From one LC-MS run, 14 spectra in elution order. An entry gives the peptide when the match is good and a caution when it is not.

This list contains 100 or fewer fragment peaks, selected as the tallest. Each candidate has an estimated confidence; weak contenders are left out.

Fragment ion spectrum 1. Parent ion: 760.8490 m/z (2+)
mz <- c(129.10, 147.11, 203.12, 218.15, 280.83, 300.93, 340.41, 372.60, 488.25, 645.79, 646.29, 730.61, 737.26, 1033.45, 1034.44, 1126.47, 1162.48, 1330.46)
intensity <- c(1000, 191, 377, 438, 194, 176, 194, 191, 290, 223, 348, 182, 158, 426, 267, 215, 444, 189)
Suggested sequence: MVKEAEENADADAK (90%)
Calculated mass: 1519.6824 Da; From protein: Chaperone protein DnaK (dnaK, A0ABN3ZBE7)
Peak annotations: 147.11 y1 | 218.15 y2 | 1033.45 y10 | 1162.48 y11 | 645.79 y12^2+ | 488.25 b4 | 129.10 y1-H2O | 203.12 a2 | 646.29 y12^2+ isotope

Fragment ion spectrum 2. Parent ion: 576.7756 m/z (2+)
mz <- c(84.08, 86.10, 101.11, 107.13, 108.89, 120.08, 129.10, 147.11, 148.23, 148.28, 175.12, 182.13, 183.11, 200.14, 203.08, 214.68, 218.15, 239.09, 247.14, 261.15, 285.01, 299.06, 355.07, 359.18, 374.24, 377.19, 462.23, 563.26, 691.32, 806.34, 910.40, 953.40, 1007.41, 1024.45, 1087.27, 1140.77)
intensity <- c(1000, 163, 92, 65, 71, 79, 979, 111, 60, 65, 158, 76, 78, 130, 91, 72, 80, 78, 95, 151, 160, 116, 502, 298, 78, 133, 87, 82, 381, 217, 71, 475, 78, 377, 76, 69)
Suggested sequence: KAAC[+57.0215]EAEFAR (90%)
Calculated mass: 1151.5393 Da; From protein: Chromosome partition protein Smc (smc, A0ABM5LWD1)
Peak annotations: 175.12 y1 | 953.40 y8 | 1024.45 y9 | 200.14 b2 | 1007.41 y9-NH3 | 182.13 b2-H2O | 183.11 b2-NH3 | 101.11 a1 | 84.08 imm. K-NH3 | 120.08 imm. F

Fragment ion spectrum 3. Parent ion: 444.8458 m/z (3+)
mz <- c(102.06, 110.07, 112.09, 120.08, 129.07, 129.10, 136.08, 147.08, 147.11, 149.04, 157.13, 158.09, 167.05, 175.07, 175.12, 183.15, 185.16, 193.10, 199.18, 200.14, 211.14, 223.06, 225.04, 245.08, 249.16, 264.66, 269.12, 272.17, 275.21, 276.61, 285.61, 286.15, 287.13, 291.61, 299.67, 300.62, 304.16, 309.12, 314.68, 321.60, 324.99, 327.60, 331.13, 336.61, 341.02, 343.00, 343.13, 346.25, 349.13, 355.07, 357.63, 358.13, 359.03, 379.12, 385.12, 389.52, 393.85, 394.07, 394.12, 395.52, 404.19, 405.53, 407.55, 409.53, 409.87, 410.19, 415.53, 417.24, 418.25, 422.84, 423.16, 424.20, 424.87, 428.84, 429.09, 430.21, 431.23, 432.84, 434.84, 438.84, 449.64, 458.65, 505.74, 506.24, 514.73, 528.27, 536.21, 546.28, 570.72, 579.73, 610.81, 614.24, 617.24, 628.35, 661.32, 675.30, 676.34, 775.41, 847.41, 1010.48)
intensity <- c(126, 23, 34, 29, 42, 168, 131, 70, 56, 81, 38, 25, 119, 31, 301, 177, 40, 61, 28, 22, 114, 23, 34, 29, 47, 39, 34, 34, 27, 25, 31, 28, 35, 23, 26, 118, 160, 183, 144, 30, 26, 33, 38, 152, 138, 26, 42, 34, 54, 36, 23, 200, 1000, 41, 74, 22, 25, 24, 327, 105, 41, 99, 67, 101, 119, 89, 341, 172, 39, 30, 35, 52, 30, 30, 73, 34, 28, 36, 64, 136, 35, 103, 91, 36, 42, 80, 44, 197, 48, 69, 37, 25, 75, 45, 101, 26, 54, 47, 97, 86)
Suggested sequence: unassigned

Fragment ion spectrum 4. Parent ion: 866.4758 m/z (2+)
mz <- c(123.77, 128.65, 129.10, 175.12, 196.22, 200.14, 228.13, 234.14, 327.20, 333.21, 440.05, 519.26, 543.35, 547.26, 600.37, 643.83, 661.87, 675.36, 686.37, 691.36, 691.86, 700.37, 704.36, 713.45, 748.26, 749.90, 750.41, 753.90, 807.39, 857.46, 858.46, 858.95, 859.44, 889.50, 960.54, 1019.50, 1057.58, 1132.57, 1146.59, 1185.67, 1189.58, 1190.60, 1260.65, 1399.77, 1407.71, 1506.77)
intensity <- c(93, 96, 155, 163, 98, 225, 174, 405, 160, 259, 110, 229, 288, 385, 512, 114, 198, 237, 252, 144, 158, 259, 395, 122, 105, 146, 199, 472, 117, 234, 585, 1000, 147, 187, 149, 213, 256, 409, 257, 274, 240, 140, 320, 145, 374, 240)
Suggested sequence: [-17.0265]-QGAGLHKDTQIGPLVSK (99%)
Calculated mass: 1730.9315 Da; From protein: Aldehyde dehydrogenase (BATR1942_08325, A0ABM5LXD2)
Peak annotations: 234.14 y2 | 333.21 y3 | 543.35 y5 | 600.37 y6 | 713.45 y7 | 1057.58 y10 | 1185.67 y11 | 661.87 y12^2+ | 547.26 b6 | 675.36 b7 | 1019.50 b10 | 1132.57 b11 | 1189.58 b12 | 643.83 b13^2+ | 700.37 b14^2+ | 749.90 b15^2+ | 129.10 y1-H2O | 691.36 b14-H2O^2+ | 691.86 b14-NH3^2+ | 519.26 a6 | 857.46 prec-H2O^2+ | 750.41 b15^2+ isotope

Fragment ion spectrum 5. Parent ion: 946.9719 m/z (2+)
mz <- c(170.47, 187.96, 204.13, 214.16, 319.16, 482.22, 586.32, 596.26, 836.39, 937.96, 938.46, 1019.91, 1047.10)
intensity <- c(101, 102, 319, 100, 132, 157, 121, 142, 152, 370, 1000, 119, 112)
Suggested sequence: QLGANEVISREDVYDGK (60%)
Peak annotations: 204.13 y2 | 319.16 y3 | 482.22 y4 | 596.26 b6-NH3 | 836.39 b15-H2O^2+ | 214.16 a2 | 937.96 prec-H2O^2+ | 938.46 prec-NH3^2+

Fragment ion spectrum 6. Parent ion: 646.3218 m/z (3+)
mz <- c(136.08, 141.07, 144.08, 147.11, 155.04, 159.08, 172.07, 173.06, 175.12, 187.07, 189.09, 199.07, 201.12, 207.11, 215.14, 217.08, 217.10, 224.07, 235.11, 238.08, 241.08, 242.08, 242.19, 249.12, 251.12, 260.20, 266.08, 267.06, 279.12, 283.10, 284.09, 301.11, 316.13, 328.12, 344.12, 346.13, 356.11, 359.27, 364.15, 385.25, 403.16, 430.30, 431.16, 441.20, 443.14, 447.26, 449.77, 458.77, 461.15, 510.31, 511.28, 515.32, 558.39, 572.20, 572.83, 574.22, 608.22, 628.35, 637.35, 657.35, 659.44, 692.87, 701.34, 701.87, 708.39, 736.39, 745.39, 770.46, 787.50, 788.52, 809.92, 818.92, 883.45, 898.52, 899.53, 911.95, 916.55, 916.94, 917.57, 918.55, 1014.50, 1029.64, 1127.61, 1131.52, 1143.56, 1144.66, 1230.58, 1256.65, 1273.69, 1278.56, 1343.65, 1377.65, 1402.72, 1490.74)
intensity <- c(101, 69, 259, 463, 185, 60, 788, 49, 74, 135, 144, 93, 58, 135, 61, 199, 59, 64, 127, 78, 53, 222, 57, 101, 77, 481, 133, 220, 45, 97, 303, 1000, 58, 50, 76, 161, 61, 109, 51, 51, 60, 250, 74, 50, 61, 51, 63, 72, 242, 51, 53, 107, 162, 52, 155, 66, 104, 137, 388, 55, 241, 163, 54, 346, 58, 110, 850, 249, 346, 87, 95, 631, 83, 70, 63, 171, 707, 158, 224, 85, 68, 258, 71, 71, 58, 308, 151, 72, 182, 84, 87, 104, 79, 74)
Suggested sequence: NGEFSEEDIEQTKAVIK (99%)
Calculated mass: 1935.9426 Da; From protein: Metalloprotease (BATR1942_06230, A0ABM5LWT2)
Peak annotations: 147.11 y1 | 260.20 y2 | 359.27 y3 | 430.30 y4 | 558.39 y5 | 659.44 y6 | 787.50 y7 | 916.55 y8 | 458.77 y8^2+ | 1029.64 y9 | 515.32 y9^2+ | 1144.66 y10 | 572.83 y10^2+ | 1273.69 y11 | 637.35 y11^2+ | 701.87 y12^2+ | 745.39 y13^2+ | 818.92 y14^2+ | 883.45 y15^2+ | 911.95 y16^2+ | 172.07 b2 | 301.11 b3 | 242.19 y2-H2O | 385.25 y7-H2O^2+ | 449.77 y8-H2O^2+ | 628.35 y11-H2O^2+ | 692.87 y12-H2O^2+ | 736.39 y13-H2O^2+ | 809.92 y14-H2O^2+ | 155.04 b2-NH3 | 283.10 b3-H2O | 284.09 b3-NH3 | 431.16 b4-NH3 | 144.08 a2 | 159.08 internal GE-CO | 187.07 internal GE | 189.09 internal SE-CO | 199.07 internal SE-H2O | 207.11 internal FS-CO | 217.08 internal SE | 235.11 internal FS | 364.15 internal EFS | 461.15 internal SEED

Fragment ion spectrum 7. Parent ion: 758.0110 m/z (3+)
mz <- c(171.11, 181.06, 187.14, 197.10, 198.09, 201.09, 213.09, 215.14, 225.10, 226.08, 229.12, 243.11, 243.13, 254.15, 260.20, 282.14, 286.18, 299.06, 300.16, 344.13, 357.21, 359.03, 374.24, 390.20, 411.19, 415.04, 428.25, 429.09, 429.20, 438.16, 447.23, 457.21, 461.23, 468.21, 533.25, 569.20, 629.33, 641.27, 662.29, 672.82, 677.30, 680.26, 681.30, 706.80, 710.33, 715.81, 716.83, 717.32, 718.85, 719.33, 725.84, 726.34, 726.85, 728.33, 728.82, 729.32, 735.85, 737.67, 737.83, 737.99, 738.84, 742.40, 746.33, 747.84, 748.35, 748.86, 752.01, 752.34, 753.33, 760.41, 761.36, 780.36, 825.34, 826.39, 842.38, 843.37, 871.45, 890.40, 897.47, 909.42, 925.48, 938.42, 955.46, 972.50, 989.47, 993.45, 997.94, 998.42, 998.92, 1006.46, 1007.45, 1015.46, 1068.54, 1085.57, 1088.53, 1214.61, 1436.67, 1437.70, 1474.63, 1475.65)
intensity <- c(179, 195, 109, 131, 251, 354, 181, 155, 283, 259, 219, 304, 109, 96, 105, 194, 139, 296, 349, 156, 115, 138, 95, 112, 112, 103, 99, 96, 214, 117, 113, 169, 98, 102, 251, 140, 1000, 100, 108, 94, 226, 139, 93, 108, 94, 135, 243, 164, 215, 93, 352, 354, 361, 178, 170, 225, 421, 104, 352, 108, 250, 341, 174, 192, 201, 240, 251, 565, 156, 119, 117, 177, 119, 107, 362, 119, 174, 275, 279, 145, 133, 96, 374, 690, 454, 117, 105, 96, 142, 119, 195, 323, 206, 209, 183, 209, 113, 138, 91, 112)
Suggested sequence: unidentified
Part of the spectrum fits: EAVEITEIPAANEK (2+, m/z 757.39): 201.09 b2 | 300.16 b3 | 390.20 y3 | 461.23 y4 | 629.33 y6 | 742.40 y7 | 871.45 y8 | 972.50 y9

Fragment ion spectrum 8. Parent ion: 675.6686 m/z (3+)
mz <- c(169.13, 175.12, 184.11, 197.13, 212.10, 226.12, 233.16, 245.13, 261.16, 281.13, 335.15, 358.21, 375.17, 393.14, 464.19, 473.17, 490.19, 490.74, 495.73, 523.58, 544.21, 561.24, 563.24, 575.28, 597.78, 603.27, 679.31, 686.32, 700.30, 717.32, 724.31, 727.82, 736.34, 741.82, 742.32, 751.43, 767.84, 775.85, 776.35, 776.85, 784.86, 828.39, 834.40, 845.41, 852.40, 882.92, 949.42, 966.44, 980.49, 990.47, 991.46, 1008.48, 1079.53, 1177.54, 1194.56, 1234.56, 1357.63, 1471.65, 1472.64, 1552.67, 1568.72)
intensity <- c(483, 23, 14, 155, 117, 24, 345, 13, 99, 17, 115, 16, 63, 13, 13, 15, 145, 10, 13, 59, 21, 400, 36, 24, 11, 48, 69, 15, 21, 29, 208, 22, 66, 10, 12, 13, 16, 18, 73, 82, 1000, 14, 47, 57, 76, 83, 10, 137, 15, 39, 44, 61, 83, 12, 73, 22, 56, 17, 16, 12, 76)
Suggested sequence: LFPVPNYDINKYPEC[+57.0215]R (99%)
Calculated mass: 2023.9826 Da; From protein: CotJC protein (BATR1942_10415, A0ABM5LYM1)
Peak annotations: 175.12 y1 | 335.15 y2 | 464.19 y3 | 561.24 y4 | 281.13 y4^2+ | 724.31 y5 | 852.40 y6 | 966.44 y7 | 1079.53 y8 | 1194.56 y9 | 597.78 y9^2+ | 1357.63 y10 | 679.31 y10^2+ | 1471.65 y11 | 736.34 y11^2+ | 1568.72 y12 | 784.86 y12^2+ | 834.40 y13^2+ | 882.92 y14^2+ | 261.16 b2 | 358.21 b3 | 544.21 y4-NH3 | 949.42 y7-NH3 | 1177.54 y9-NH3 | 727.82 y11-NH3^2+ | 775.85 y12-H2O^2+ | 776.35 y12-NH3^2+ | 233.16 a2 | 169.13 internal PV-CO | 184.11 internal PN-CO | 197.13 internal PV | 212.10 internal PN | 245.13 internal FP | 375.17 internal PNY | 393.14 internal NYD | 490.19 internal PNYD | 603.27 internal PNYDI | 686.32 internal PVPNYD | 717.32 internal PNYDIN | 776.85 y12-NH3^2+ isotope

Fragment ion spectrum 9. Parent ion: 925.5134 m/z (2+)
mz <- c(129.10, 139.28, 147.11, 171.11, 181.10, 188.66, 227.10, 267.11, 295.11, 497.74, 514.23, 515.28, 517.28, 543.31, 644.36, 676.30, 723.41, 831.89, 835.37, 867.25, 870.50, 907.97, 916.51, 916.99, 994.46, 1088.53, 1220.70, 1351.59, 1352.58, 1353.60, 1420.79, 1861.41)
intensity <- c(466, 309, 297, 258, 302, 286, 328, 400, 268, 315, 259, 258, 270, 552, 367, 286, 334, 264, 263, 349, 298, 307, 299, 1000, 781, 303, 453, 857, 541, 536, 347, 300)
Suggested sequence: QMGLTVVNHLLTPEGIK (90%)
Calculated mass: 1849.0132 Da; From protein: DUF445 family protein (BATR1942_02515, A0ABM5LUG1)
Peak annotations: 147.11 y1 | 543.31 y5 | 644.36 y6 | 1220.70 y11 | 1420.79 y13 | 129.10 y1-H2O | 514.23 b5-NH3 | 916.51 prec-H2O^2+ | 916.99 prec-NH3^2+

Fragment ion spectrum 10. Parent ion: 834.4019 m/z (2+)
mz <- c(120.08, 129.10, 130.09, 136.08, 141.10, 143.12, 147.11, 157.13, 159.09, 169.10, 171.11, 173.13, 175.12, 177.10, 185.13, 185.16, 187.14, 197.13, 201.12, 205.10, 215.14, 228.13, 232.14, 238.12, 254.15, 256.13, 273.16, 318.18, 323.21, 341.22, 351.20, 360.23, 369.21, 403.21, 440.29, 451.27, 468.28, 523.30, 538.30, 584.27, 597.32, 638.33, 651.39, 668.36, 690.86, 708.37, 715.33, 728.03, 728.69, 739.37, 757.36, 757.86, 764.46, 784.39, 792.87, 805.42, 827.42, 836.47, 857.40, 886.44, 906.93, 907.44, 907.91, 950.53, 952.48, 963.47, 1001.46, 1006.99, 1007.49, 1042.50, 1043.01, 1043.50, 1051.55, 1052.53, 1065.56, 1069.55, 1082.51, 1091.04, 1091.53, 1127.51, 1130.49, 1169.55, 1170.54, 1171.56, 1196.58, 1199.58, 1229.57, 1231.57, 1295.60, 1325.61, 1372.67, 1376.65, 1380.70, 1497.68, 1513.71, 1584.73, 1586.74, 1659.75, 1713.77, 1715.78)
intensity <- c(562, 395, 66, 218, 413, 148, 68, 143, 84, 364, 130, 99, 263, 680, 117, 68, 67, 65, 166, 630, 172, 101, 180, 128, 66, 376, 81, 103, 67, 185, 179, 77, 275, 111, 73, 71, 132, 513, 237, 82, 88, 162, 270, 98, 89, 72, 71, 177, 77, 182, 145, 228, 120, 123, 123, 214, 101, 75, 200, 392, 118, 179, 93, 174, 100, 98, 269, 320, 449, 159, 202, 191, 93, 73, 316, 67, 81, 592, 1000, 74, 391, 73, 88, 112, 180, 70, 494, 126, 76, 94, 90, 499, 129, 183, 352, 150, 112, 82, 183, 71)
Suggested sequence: VAGDEMDDAIISYIR (90%)
Calculated mass: 1666.7872 Da; From protein: Cell shape-determining protein MreB (mreB, A0ABN3ZG78)
Peak annotations: 175.12 y1 | 451.27 y3 | 538.30 y4 | 651.39 y5 | 764.46 y6 | 950.53 y8 | 1065.56 y9 | 1196.58 y10 | 1497.68 y13 | 171.11 b2 | 228.13 b3 | 1130.49 b11 | 143.12 a2 | 136.08 imm. Y
Likely also present: GFIPASLVEAHFVEDFTDYKGR (3+, m/z 833.41): 205.10 b2 | 232.14 y2 | 318.18 b3 | 360.23 y3 | 523.30 y4 | 638.33 y5 | 739.37 y6 | 886.44 y7 | 1001.46 y8 | 1229.57 y10 | 1376.65 y11 | 1513.71 y12 | 1713.77 y14

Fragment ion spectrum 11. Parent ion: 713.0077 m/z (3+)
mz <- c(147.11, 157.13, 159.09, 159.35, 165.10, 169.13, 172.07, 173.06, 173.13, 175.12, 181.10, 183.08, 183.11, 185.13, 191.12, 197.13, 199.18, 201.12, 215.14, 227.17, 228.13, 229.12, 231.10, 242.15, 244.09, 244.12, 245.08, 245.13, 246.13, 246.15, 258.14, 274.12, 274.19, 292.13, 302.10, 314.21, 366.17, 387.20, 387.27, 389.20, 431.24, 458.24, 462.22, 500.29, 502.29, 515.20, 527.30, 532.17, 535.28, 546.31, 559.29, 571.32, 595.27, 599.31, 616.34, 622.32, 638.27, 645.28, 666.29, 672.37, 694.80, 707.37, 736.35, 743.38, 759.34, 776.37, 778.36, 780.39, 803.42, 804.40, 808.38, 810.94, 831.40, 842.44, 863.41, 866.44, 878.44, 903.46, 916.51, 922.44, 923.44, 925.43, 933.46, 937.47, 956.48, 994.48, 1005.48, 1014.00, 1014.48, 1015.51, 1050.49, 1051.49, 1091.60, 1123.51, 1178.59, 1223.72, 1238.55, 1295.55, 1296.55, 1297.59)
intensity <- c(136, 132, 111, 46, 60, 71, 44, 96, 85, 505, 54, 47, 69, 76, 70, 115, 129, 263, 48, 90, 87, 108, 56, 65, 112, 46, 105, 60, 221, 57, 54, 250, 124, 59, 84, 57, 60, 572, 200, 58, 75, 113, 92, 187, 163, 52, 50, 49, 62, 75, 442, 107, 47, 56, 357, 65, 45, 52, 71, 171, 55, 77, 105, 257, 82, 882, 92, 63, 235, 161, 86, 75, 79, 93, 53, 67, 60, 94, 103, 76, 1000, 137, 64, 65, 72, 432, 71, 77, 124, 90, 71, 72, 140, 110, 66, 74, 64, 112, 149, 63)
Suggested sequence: C[+57.0215]LLIAGDVGDEAFC[+57.0215]NDIVR (99%)
Calculated mass: 2135.9980 Da; From protein: Oxidoreductase (BATR1942_02850, A0ABM5LUI0)
Peak annotations: 175.12 y1 | 274.19 y2 | 387.27 y3 | 616.34 y5 | 776.37 y6 | 923.44 y7 | 462.22 y7^2+ | 994.48 y8 | 1123.51 y9 | 1238.55 y10 | 1295.55 y11 | 274.12 b2 | 387.20 b3 | 500.29 b4 | 571.32 b5 | 743.38 b7 | 842.44 b8 | 1014.48 b10 | 599.31 y5-NH3 | 759.34 y6-NH3 | 246.13 a2 | 157.13 internal IA-CO | 173.06 internal GD | 185.13 internal IA | 199.18 internal LL-CO | 201.12 internal DI-CO | 227.17 internal LL | 229.12 internal DI | 242.15 internal IAG | 244.09 internal AGD | 245.08 internal DE | 302.10 internal GDE | 1296.55 y11 isotope

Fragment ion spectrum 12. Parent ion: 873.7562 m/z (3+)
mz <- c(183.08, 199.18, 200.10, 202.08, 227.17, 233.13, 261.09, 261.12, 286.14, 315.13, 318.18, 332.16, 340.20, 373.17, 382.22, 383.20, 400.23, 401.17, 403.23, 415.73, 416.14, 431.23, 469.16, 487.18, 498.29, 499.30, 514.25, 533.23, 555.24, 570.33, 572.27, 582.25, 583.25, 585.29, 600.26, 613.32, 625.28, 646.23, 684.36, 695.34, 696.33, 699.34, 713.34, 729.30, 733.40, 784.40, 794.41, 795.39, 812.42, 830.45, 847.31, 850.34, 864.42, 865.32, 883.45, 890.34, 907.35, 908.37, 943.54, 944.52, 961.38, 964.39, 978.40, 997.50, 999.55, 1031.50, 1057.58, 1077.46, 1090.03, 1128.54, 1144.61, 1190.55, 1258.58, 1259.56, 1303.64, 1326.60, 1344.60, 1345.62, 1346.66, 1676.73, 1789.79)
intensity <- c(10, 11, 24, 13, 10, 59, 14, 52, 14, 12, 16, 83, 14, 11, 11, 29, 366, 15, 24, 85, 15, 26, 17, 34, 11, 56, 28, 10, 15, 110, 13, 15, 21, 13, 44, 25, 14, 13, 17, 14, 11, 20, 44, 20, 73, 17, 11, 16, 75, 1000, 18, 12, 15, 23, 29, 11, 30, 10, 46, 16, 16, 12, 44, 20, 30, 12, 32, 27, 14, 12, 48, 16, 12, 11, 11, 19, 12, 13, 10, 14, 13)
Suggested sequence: AQDGDILVAGGMESMSNIPYAVPAGR (99%)
Calculated mass: 2618.2469 Da; From protein: acetyl-CoA C-acetyltransferase (BATR1942_10390, A0ABM5LYN8)
Peak annotations: 400.23 y4 | 499.30 y5 | 570.33 y6 | 733.40 y7 | 830.45 y8 | 415.73 y8^2+ | 943.54 y9 | 1057.58 y10 | 1144.61 y11 | 200.10 b2 | 315.13 b3 | 487.18 b5 | 600.26 b6 | 713.34 b7 | 812.42 b8 | 883.45 b9 | 997.50 b11 | 1128.54 b12 | 1344.60 b14 | 1676.73 b17 | 1789.79 b18 | 383.20 y4-NH3 | 183.08 b2-NH3 | 469.16 b5-H2O | 582.25 b6-H2O | 695.34 b7-H2O | 696.33 b7-NH3 | 794.41 b8-H2O | 795.39 b8-NH3 | 1326.60 b14-H2O | 572.27 a6 | 199.18 internal IL-CO | 202.08 internal SN | 227.17 internal IL | 233.13 internal PY-CO | 261.09 internal ME | 261.12 internal PY | 286.14 internal GDI | 332.16 internal PYA | 401.17 internal DGDI | 416.14 internal QDGD | 431.23 internal PYAV

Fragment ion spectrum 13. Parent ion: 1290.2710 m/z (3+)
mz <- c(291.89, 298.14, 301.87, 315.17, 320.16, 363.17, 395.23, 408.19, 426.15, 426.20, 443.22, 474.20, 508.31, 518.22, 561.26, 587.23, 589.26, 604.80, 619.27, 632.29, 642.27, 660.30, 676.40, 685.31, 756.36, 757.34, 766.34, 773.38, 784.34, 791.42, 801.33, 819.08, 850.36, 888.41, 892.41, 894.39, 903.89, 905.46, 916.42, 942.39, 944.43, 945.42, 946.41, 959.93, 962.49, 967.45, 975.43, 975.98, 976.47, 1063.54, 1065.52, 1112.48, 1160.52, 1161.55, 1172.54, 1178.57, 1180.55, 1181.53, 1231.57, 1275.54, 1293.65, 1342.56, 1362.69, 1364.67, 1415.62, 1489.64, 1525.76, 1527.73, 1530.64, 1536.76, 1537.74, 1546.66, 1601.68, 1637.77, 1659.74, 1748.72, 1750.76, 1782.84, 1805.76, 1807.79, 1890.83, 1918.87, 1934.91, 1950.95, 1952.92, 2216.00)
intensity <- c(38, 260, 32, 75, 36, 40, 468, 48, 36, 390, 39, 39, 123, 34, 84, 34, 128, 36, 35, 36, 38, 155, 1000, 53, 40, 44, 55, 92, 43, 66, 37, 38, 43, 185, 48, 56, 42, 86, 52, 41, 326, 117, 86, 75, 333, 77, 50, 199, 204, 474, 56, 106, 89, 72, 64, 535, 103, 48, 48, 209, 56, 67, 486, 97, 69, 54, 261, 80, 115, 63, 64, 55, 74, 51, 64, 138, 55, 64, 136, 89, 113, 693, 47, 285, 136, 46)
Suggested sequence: MQGYDVLHPMGWDAFGLPAEQYALDTGNDPAIFTK (99%)
Calculated mass: 3867.7913 Da; From protein: Leucine--tRNA ligase (leuS, A0ABM5M0D6)
Peak annotations: 395.23 y3 | 508.31 y4 | 676.40 y6 | 791.42 y7 | 905.46 y8 | 962.49 y9 | 1063.54 y10 | 1178.57 y11 | 1362.69 y13 | 1525.76 y14 | 1782.84 y16 | 1950.95 y18 | 975.98 y18^2+ | 1637.77 y30^2+ | 944.43 b8 | 1172.54 b10 | 1415.62 b12 | 1530.64 b13 | 1601.68 b14 | 801.33 b14^2+ | 1805.76 b16 | 1918.87 b17 | 959.93 b17^2+ | 2216.00 b20 | 1161.55 y11-NH3 | 967.45 y18-NH3^2+ | 894.39 b16-H2O^2+ | 1934.91 prec^2+ | 298.14 internal PAE | 363.17 internal QYA | 426.20 internal PAEQ | 589.26 internal PAEQY | 660.30 internal PAEQYA

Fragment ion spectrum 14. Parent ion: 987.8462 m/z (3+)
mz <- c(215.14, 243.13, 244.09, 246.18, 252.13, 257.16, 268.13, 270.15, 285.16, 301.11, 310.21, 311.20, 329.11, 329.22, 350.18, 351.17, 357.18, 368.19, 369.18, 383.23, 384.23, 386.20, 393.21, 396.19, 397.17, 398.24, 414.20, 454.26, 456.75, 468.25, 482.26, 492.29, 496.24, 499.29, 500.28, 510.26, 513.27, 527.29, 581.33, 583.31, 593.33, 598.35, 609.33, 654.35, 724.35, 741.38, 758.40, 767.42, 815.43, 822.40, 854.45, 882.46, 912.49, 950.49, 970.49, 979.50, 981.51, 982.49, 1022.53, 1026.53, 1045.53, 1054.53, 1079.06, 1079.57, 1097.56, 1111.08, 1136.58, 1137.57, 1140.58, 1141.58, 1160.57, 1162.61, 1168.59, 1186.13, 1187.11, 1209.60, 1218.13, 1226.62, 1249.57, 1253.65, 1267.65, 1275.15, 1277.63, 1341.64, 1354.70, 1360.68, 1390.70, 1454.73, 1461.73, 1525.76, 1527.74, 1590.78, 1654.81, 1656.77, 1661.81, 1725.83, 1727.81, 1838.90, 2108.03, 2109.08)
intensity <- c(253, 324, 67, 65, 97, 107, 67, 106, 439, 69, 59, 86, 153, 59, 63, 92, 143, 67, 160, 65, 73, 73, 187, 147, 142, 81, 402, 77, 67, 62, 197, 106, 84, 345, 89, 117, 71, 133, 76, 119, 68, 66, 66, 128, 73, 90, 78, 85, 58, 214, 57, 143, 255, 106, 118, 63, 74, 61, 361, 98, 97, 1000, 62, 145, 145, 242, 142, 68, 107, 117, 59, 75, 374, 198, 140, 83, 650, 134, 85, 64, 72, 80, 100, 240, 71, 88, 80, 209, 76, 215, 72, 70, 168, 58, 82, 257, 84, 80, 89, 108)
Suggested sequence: LENGIVDLPATLAEALDEFKSNEVM[+15.9949]VK (99%)
Calculated mass: 2960.5053 Da; From protein: Glutamine synthetase (BATR1942_06540, A0ABM5LWZ5)
Peak annotations: 246.18 y2 | 393.21 y3 | 492.29 y4 | 368.19 y6^2+ | 822.40 y7 | 950.49 y8 | 1097.56 y9 | 1226.62 y10 | 1341.64 y11 | 1454.73 y12 | 1525.76 y13 | 1654.81 y14 | 1725.83 y15 | 1838.90 y16 | 970.49 y17^2+ | 2108.03 y19 | 1054.53 y19^2+ | 1111.08 y20^2+ | 1168.59 y21^2+ | 1218.13 y22^2+ | 243.13 b2 | 357.18 b3 | 414.20 b4 | 527.29 b5 | 741.38 b7 | 854.45 b8 | 1022.53 b10 | 329.22 y3-CH4SO | 1079.57 y9-H2O | 1209.60 y10-NH3 | 1277.63 y11-CH4SO | 1045.53 y19-H2O^2+ | 1136.58 y21-CH4SO^2+ | 396.19 b4-H2O | 397.17 b4-NH3 | 510.26 b5-NH3 | 609.33 b6-NH3 | 724.35 b7-NH3 | 1162.61 b22-NH3^2+ | 215.14 a2 | 386.20 a4 | 499.29 a5 | 244.09 internal EN | 252.13 internal PAT-H2O | 270.15 internal PAT | 285.16 internal NGI | 301.11 internal ENG | 383.23 internal LPAT | 384.23 internal NGIV | 454.26 internal PATLA

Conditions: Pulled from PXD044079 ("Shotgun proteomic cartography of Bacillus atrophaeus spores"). Material from Bacillus atrophaeus ATCC 9372 was analysed. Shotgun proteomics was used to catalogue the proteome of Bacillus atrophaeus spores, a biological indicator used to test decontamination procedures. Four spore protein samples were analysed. Sample details: strain: ATCC 9372; material: spores; extract: SDS-PAGE single band, trypsin digest. Proteins were subjected to digestion with trypsin. MS used: Q Exactive HF.